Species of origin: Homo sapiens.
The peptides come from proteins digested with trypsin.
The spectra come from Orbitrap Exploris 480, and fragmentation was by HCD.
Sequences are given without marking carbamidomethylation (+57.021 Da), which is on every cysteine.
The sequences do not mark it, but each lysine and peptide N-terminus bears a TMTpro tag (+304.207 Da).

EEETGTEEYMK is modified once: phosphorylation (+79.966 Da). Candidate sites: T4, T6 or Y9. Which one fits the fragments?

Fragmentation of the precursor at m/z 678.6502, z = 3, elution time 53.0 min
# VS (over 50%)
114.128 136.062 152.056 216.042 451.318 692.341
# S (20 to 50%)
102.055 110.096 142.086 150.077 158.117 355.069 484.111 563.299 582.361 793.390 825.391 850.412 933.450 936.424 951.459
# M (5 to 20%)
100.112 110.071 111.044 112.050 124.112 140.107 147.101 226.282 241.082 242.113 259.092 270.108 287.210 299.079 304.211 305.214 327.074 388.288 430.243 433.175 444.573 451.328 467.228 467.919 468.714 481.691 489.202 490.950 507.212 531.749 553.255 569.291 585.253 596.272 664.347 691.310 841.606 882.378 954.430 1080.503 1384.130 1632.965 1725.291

What is seen for y3 at 825.391, b6 at 951.459 and b7 at 1080.503 fits Y9 and does not fit T6. There is a fit between y3 at 825.391, b5 at 850.412 and b6 at 951.459 and Y9, and none between y3 at 825.391, b5 at 850.412 and b6 at 951.459 and T4. The site is Y9, that is, EEETGTEEY[Phospho]MK.

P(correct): 99%
Peak annotations: 102.055 Imm-E; 216.042 Imm-Y(ph); 305.214 whole tag; 451.318 y1; 468.714 y4-18^2+; 563.299 b2; 582.361 y2; 664.347 a3; 692.341 b3; 793.390 b4; 825.391 y3; 850.412 b5; 933.450 b6-18; 936.424 y4-18; 951.459 b6; 954.430 y4; 1080.503 b7